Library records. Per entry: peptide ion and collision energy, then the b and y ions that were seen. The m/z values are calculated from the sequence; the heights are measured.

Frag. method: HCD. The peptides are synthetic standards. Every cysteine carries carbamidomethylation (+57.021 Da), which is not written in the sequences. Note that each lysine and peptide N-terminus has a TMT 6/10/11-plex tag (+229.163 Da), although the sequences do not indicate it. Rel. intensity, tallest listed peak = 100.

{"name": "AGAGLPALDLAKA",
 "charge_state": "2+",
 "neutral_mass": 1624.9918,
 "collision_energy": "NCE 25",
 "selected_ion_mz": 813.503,
 "x": [301.207, 429.266, 447.313, 486.287, 599.371, 631.434, 768.979, 995.572, 1027.635],
 "intensity": [29, 14, 14, 29, 100, 43, 57, 29, 57],
 "annotation": ["b1", "b3", "y2", "b4", "b5", "y4", "b12²⁺", "b9", "y8"]}

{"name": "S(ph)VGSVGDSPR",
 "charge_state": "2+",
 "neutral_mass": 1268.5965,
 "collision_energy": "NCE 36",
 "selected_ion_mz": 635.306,
 "x": [175.119, 272.172, 359.204, 397.169, 474.231, 531.252, 553.258, 630.321, 717.353, 774.374, 873.442, 911.407],
 "intensity": [43, 18, 100, 13, 2, 7, 3, 5, 4, 13, 8, 4],
 "annotation": ["y1", "y2", "y3", "b1", "y4", "y5", "b3", "y6", "y7", "y8", "y9", "b7"]}

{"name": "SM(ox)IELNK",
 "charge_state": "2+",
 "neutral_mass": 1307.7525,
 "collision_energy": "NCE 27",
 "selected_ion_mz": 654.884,
 "x": [317.202, 376.276, 464.238, 490.319, 577.322, 603.403, 706.364, 732.445, 819.448, 845.529, 933.491, 992.565],
 "intensity": [72, 100, 46, 50, 49, 90, 51, 67, 20, 36, 21, 20],
 "annotation": ["b1", "y1", "b2", "y2", "b3", "y3", "b4", "y4", "b5", "y5", "b6", "y6"]}

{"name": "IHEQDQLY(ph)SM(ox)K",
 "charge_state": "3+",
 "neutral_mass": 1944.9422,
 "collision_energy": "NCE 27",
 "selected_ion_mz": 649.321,
 "x": [262.159, 305.182, 305.675, 343.254, 369.211, 376.276, 426.724, 480.313, 483.732, 490.754, 523.311, 547.296, 605.275, 609.356, 610.343, 668.810, 669.304, 712.326, 737.414, 852.441, 853.373, 966.457, 980.500, 1093.584, 1209.542],
 "intensity": [1, 1, 5, 3, 9, 25, 29, 10, 21, 100, 12, 61, 6, 12, 60, 62, 36, 10, 8, 18, 40, 10, 15, 5, 2],
 "annotation": ["y2²⁺", "b3²⁺", "y3²⁺", "b1", "b4²⁺", "y1", "b5²⁺", "b2", "y5²⁺", "b6²⁺", "y2", "b7²⁺", "y7²⁺", "b3", "y3", "b8²⁺", "y8²⁺", "b9²⁺", "b4", "b5", "y4", "y5", "b6", "b7", "y7"]}

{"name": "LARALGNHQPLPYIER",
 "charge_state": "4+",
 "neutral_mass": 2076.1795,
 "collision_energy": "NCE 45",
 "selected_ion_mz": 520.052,
 "x": [175.119, 285.700, 304.162, 321.218, 339.184, 343.254, 354.884, 377.760, 397.570, 406.271, 414.291, 417.246, 463.293, 531.822, 570.393, 580.309, 595.851, 677.362, 790.446, 811.535, 887.499, 925.578, 1062.637],
 "intensity": [39, 8, 6, 2, 3, 9, 17, 2, 8, 9, 6, 10, 100, 29, 2, 15, 8, 61, 4, 4, 19, 23, 2],
 "annotation": ["y1", "b3²⁺", "y2", "b4²⁺", "y5²⁺", "b1", "b8³⁺", "b5²⁺", "b9³⁺", "b6²⁺", "b2", "y3", "b7²⁺", "b8²⁺", "b3", "y4", "b9²⁺", "y5", "y6", "b6", "y7", "b7", "b8"]}

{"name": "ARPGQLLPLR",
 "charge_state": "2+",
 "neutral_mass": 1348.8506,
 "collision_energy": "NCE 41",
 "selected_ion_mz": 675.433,
 "x": [175.119, 288.203, 301.207, 370.224, 385.256, 426.766, 457.308, 483.308, 498.340, 531.835, 588.377, 611.383, 739.441, 796.504, 852.525, 893.557, 965.609],
 "intensity": [98, 6, 17, 21, 30, 34, 18, 21, 7, 13, 9, 10, 18, 5, 24, 100, 33],
 "annotation": ["y1", "y2", "b1", "b5²⁺", "y3", "b6²⁺", "b2", "b7²⁺", "y4", "b8²⁺", "b9²⁺", "b4", "b5", "y7", "b6", "y8", "b7"]}

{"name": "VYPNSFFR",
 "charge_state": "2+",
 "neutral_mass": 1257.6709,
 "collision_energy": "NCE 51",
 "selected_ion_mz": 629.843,
 "x": [175.119, 322.187, 329.239, 469.256, 556.288, 670.331, 767.383, 930.447, 937.498],
 "intensity": [22, 8, 100, 5, 10, 5, 26, 5, 2],
 "annotation": ["y1", "y2", "b1", "y3", "y4", "y5", "y6", "y7", "b6"]}

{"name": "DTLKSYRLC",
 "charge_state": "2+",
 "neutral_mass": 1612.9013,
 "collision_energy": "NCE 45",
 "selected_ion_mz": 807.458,
 "x": [179.048, 292.133, 345.197, 446.245, 448.234, 458.797, 502.313, 559.329, 583.845, 611.297, 635.363, 661.895, 698.329, 1168.671, 1269.719],
 "intensity": [26, 14, 100, 61, 12, 5, 6, 35, 4, 9, 7, 7, 8, 4, 9],
 "annotation": ["y1", "y2", "b1", "b2", "y3", "b4²⁺", "b5²⁺", "b3", "b6²⁺", "y4", "y8²⁺", "b7²⁺", "y5", "y7", "y8"]}

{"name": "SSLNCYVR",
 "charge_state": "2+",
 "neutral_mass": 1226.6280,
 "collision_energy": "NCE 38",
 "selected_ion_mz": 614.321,
 "x": [175.119, 274.187, 317.202, 404.234, 437.251, 517.318, 597.281, 631.361, 711.324, 791.392, 824.408, 911.440, 954.455, 1053.524],
 "intensity": [100, 8, 18, 18, 8, 23, 6, 44, 7, 43, 6, 13, 25, 13],
 "annotation": ["y1", "y2", "b1", "b2", "y3", "b3", "y4", "b4", "y5", "b5", "y6", "y7", "b6", "b7"]}

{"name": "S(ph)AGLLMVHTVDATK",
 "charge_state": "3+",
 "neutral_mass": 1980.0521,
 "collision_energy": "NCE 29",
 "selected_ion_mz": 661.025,
 "x": [376.276, 397.169, 477.323, 500.785, 548.361, 550.319, 559.785, 610.309, 615.839, 638.311, 659.843, 663.387, 672.381, 717.357, 751.395, 752.875, 757.434, 762.456, 792.953, 863.504, 882.436, 981.504, 1000.562],
 "intensity": [31, 7, 33, 55, 52, 7, 64, 67, 6, 18, 15, 100, 2, 38, 30, 12, 4, 74, 4, 75, 34, 52, 15],
 "annotation": ["y1", "b1", "y2", "y7²⁺", "y3", "y8²⁺", "b8²⁺", "b9²⁺", "y9²⁺", "b4", "b10²⁺", "y4", "y10²⁺", "b11²⁺", "b5", "b12²⁺", "y12²⁺", "y5", "y13²⁺", "y6", "b6", "b7", "y7"]}

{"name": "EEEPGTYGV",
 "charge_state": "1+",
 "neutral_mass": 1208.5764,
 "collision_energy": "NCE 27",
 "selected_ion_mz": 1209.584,
 "x": [359.213, 488.255, 593.293, 617.298, 714.351, 722.336, 771.372, 872.420, 1035.483, 1092.505],
 "intensity": [10, 19, 35, 100, 5, 3, 9, 27, 31, 10],
 "annotation": ["b1", "b2", "y6", "b3", "b4", "y7", "b5", "b6", "b7", "b8"]}

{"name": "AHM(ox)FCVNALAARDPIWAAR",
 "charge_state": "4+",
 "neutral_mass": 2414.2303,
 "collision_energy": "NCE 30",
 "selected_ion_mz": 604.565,
 "x": [175.119, 219.637, 293.154, 301.207, 317.193, 366.689, 438.266, 446.704, 496.238, 503.272, 528.291, 553.260, 563.809, 585.302, 616.357, 620.352, 655.870, 659.998, 712.891, 713.409, 732.370, 762.426, 842.441, 892.401, 915.975],
 "intensity": [17, 11, 47, 3, 3, 17, 36, 31, 6, 8, 8, 14, 19, 14, 3, 31, 31, 3, 97, 100, 8, 58, 50, 3, 31],
 "annotation": ["y1", "b2²⁺", "b3²⁺", "b1", "y3", "b4²⁺", "b2", "b5²⁺", "b6²⁺", "y4", "y9²⁺", "b7²⁺", "y10²⁺", "b3", "y5", "y11²⁺", "y12²⁺", "y17³⁺", "y13²⁺", "y6", "b4", "y14²⁺", "y15²⁺", "b5", "y16²⁺"]}

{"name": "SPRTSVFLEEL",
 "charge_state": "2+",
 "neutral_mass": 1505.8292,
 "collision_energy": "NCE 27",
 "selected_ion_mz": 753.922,
 "x": [132.102, 261.145, 317.202, 390.187, 429.256, 502.790, 503.271, 559.332, 623.853, 688.375, 857.504, 1004.573, 1117.657, 1190.642, 1246.699],
 "intensity": [3, 4, 8, 3, 4, 7, 3, 14, 50, 100, 4, 4, 6, 6, 6],
 "annotation": ["y1", "y2", "b1", "y3", "b6²⁺", "b7²⁺", "y4", "b8²⁺", "b9²⁺", "b10²⁺", "b6", "b7", "b8", "y10", "b9"]}